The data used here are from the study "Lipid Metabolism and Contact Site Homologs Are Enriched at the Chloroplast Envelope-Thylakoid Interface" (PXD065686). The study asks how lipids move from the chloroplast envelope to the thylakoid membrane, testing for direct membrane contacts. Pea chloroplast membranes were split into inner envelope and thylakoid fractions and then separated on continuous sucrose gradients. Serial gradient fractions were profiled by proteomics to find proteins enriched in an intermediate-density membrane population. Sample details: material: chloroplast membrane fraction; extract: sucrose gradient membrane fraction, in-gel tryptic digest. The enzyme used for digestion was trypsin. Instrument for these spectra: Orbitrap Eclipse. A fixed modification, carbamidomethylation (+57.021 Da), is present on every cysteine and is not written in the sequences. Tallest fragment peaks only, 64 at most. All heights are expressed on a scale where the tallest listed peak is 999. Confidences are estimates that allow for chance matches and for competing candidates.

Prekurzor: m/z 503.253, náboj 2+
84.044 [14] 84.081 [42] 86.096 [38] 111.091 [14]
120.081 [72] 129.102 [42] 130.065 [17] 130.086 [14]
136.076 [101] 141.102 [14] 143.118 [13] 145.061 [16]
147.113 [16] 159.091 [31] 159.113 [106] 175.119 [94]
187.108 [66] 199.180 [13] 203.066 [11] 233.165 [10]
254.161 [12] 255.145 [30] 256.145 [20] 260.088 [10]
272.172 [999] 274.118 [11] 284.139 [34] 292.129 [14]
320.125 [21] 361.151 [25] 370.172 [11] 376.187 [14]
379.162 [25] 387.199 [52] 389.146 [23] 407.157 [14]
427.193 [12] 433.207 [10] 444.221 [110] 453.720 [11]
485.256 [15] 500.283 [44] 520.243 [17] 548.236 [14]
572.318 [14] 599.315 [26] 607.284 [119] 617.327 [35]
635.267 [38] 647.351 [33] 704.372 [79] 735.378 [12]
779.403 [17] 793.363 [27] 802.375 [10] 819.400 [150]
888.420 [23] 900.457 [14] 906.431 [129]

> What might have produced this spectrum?
VSN(+0.98)GFLDPR
Confidence: 0.99
Also possible: none close

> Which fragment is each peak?
86.096  L/I immonium
120.081  F immonium
159.113  a2
175.119  y1
187.108  b2
203.066  int SN(+0.98)
254.161  y2-H2O
255.145  y2-NH3
260.088  int SN(+0.98)G
272.172  y2
320.125  int N(+0.98)GF
370.172  y3-NH3
376.187  int FLD
387.199  y3
407.157  int SN(+0.98)GF
433.207  int N(+0.98)GFL
453.720  y8^2
500.283  y4
647.351  y5
704.372  y6
802.375  y7-NH3
819.400  y7
888.420  y8-H2O
906.431  y8

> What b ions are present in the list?
b2.

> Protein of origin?
Uncharacterized protein (KIW84_042323, A0A9D4XFB2, Pisum sativum), residues 90 to 98.